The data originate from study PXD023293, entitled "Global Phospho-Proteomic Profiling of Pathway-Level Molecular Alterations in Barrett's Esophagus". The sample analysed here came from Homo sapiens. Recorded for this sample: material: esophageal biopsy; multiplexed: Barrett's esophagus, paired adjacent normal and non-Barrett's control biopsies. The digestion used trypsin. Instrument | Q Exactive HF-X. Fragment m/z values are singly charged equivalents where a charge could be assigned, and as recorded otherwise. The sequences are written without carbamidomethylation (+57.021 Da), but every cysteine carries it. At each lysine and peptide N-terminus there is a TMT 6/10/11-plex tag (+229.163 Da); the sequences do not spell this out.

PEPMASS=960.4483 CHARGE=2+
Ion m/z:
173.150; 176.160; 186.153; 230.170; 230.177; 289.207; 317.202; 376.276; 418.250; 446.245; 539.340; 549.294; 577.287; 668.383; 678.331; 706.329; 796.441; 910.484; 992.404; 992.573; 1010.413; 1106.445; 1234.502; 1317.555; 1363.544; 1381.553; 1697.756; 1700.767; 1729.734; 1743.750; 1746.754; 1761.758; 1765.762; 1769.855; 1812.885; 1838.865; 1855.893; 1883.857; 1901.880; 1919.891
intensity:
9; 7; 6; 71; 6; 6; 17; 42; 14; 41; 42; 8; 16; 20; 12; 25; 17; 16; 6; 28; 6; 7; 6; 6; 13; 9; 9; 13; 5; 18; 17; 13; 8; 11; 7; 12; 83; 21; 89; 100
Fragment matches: y1 +K 376.276 | y2 +Y 539.340 | y3 +E 668.383 | y4 +Q 796.441 | y5 +N 910.484 | b1 +S 317.202 | b2 +E 446.245 | b6 1010.413 | b9 +NQE 1381.553 | b6-H2O 992.404 | b7-H2O 1106.445 | b8-H2O 1234.502 | b9-CH4SO 1317.555 | b9-H2O 1363.544 | a1 289.207 | a2 418.250 | prec 1919.891 | whole tag 230.170
Proposed peptide: SEM(ox)ECQNQEYK
Posterior probability: 99%
Calculated monoisotopic mass: 1918.8807 Da; Error: +0.7 ppm; Matched intensity: 51%; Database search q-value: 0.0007; Taxon: Homo sapiens; Observed mass: 1918.882 Da